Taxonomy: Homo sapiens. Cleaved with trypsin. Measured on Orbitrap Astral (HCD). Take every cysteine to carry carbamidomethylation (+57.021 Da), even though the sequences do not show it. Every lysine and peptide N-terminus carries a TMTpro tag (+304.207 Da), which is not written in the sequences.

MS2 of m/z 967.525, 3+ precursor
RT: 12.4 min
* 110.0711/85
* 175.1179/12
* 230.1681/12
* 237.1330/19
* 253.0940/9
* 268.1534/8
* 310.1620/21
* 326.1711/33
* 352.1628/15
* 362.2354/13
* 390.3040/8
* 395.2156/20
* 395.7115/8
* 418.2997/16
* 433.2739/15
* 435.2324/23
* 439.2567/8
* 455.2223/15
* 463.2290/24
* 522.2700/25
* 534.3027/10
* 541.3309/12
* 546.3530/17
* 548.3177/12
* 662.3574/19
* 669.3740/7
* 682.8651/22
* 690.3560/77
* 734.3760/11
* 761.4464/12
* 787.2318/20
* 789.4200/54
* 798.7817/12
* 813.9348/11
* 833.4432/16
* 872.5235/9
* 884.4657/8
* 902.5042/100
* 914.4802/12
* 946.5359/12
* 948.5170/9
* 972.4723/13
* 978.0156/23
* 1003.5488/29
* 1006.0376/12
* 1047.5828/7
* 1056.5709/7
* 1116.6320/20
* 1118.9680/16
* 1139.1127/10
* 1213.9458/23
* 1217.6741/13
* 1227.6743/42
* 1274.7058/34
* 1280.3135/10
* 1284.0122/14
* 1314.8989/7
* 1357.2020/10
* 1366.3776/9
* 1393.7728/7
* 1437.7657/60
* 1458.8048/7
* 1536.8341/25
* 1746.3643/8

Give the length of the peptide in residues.
It contains 25 residues.

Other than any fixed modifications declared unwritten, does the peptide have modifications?
None to report.

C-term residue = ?
Arginine, R.

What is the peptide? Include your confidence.
GCPAVLPIDHVYGTLGIVGATTTQR
Reliability: high

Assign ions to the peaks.
902.50 is b6+ | 110.07 is imm H | 690.36 is b4+ | 1437.77 is y14+ | 789.42 is b5+ | 1227.67 is b9+ | 1274.71 is y13+ | 326.17 is int PID | 1003.55 is y10+ | 522.27 is b2+ | 1536.83 is y15+ | 463.23 is int PIDH | 978.02 is b16++ | 682.87 is b10++ | 1116.63 is y11+ | 662.36 is a4+ | 237.13 is int HV | 833.44 is y8+ | 352.16 is int DHV | 1217.67 is y12+ | 362.24 is b1+ | 175.12 is y1+ | 946.54 is y9+ | 734.38 is y7+ | 813.93 is b12++ | 1139.11 is b20-H2O++ | 253.09 is int DH | 439.26 is int LPID | 1056.57 is y20++

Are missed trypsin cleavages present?
Missed cleavages: none.